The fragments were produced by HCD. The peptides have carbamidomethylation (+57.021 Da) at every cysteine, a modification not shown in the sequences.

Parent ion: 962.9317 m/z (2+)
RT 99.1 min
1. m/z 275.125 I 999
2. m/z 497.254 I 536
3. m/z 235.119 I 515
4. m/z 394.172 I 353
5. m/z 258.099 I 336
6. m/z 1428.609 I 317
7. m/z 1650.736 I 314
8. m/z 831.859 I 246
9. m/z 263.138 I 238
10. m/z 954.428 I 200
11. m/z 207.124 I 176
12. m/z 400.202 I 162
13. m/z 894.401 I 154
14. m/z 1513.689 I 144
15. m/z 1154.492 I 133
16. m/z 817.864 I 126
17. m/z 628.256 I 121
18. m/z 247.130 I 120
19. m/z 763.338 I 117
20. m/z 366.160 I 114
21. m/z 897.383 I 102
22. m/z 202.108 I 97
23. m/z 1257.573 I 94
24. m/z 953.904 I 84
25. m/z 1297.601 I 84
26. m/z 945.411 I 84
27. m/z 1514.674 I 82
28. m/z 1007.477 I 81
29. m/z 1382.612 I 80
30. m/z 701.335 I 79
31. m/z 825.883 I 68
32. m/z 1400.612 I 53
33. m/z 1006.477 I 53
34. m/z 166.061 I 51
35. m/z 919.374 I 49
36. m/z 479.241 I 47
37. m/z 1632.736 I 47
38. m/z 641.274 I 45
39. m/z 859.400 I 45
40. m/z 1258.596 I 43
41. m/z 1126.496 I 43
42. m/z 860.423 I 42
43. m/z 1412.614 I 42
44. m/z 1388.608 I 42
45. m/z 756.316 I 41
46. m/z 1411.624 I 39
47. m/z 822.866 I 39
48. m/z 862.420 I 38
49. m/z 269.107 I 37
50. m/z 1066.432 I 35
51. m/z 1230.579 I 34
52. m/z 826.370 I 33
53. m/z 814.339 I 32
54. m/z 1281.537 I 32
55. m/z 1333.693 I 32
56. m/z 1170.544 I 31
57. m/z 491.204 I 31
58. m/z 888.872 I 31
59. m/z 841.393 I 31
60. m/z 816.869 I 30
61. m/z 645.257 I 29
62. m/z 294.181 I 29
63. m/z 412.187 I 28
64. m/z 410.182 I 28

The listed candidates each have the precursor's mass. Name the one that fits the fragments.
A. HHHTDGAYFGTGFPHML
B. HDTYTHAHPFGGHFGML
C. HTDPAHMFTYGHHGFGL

HHHTDGAYFGTGFPHML, option A. b and y ion matches: 24 for A, 5 for B and 2 for C.

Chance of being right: 99%
Peaks accounted for: 275.125: b(2); 497.254: y(4); 235.119: internal PH; 394.172: b(3)-H2O; 1428.609: b(13); 1650.736: y(15); 831.859: b(15)^2; 263.138: y(2); 954.428: parent-NH3^2; 207.124: internal PH-CO; 400.202: y(3); 894.401: y(16)^2; 1513.689: y(14); 628.256: b(5); 247.130: a(2); 763.338: b(14)^2; 366.160: internal PHM; 897.383: b(16)^2; 1297.601: y(12); 701.335: y(6); 825.883: y(15)^2; 1400.612: a(13); 1006.477: y(9); 919.374: b(8); 479.241: y(4)-H2O; 1632.736: y(15)-H2O; 641.274: b(12)^2; 859.400: y(8); 1412.614: y(13); 756.316: b(7); 822.866: b(15)-H2O^2; 269.107: internal HM; 1066.432: b(9); 1281.537: b(12); 841.393: y(8)-H2O; 816.869: y(15)-H2O^2; 412.187: b(3)